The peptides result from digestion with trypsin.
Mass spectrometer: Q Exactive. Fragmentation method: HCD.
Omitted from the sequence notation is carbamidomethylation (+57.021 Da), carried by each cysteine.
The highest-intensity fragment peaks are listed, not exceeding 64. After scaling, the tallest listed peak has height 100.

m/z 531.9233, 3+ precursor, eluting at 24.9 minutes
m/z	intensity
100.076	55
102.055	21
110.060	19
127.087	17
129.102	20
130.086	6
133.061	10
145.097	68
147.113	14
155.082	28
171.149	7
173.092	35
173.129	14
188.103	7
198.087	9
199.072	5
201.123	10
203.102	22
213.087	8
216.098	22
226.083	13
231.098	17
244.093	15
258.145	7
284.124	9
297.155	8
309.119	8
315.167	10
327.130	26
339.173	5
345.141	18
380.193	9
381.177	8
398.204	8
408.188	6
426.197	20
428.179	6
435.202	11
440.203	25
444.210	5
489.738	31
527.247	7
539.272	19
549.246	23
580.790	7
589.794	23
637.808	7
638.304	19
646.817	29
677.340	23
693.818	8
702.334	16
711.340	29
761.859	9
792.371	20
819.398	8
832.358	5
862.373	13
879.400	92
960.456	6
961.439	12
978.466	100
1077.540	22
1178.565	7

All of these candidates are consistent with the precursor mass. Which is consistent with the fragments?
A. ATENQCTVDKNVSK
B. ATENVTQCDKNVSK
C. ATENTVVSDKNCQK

C
How many b and y ions match? 7 for A, 9 for B and 17 for C.

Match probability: 0.99
Fragment matches: 147.11 = y1; 435.20 = y3; 549.25 = y4; 677.34 = y5; 339.17 = y5^2+; 792.37 = y6; 879.40 = y7; 440.20 = y7^2+; 978.47 = y8; 489.74 = y8^2+; 1077.54 = y9; 539.27 = y9^2+; 589.79 = y10^2+; 646.82 = y11^2+; 711.34 = y12^2+; 761.86 = y13^2+; 173.09 = b2; 129.10 = y1-H2O; 130.09 = y1-NH3; 258.15 = y2-NH3; 862.37 = y7-NH3; 960.46 = y8-H2O; 961.44 = y8-NH3; 580.79 = y10-H2O^2+; 637.81 = y11-H2O^2+; 638.30 = y11-NH3^2+; 702.33 = y12-H2O^2+; 155.08 = b2-H2O; 284.12 = b3-H2O; 145.10 = a2; 173.13 = internal TV-CO; 188.10 = internal NT-CO; 198.09 = internal NT-H2O; 201.12 = internal TV; 203.10 = internal TE-CO; 213.09 = internal TE-H2O; 216.10 = internal NT; 226.08 = internal EN-H2O; 231.10 = internal TE; 244.09 = internal EN; 297.16 = internal NTV-H2O; 315.17 = internal NTV; 327.13 = internal TEN-H2O; 345.14 = internal TEN; 444.21 = internal ENTV; 102.06 = imm E